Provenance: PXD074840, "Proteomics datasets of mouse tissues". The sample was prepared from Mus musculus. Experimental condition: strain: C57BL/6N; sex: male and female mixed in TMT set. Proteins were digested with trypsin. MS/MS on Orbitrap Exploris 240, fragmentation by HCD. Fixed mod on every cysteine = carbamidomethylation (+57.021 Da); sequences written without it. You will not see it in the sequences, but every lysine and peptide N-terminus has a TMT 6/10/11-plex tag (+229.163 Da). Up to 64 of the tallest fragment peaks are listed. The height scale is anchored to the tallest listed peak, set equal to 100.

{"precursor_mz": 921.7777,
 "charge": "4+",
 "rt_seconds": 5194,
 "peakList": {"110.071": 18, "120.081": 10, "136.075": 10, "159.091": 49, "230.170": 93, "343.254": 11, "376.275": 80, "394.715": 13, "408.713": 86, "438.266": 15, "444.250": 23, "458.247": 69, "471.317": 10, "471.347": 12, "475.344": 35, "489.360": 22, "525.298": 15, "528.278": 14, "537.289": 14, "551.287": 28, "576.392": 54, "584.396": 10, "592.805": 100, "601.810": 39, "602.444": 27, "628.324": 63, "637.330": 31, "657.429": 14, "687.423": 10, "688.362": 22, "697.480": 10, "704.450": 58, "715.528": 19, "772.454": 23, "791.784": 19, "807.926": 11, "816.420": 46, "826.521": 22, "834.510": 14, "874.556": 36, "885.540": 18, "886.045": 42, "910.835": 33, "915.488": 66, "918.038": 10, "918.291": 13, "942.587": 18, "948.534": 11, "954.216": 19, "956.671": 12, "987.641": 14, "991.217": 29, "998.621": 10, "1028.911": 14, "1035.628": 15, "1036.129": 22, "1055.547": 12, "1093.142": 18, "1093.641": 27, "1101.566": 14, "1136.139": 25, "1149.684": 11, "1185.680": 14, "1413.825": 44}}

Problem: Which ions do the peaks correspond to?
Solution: 376.275 y1, 475.344 y2, 576.392 y3, 704.450 y4, 874.556 y6, 987.641 y7, 1413.825 y11, 886.045 y12++, 942.587 y13++, 1035.628 y14++, 1093.142 y15++, 1149.684 y16++, 438.266 b2, 525.298 b3, 688.362 b4, 816.420 b5, 408.713 b5++, 915.488 b6, 458.247 b6++, 1101.566 b7, 551.287 b7++, 601.810 b8++, 637.330 b9++, 807.926 b12++, 1136.139 b15++, 687.423 y4-NH3, 592.805 b8-H2O++, 628.324 b9-H2O++, 471.347 internal-LK, 528.278 internal-LLDW, 657.429 internal-WLK, 772.454 internal-DWLK, 110.071 imm. H, 136.075 imm. Y, 159.091 imm. W, 230.170 whole tag, 1036.129 y14++ isotope, 1093.641 y15++ isotope

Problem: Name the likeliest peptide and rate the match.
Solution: AHSYQVWTALLDWLKPNSQLGIQTVK (0.99)
Probably co-isolated: LQLLEPFDKWDGKDLEDLQILIK, 4+, precursor 922.30. Ions: 489.360 y2, 584.396 b3, 602.444 y3, 697.480 b4, 715.528 y4, 826.521 b5, 956.671 y6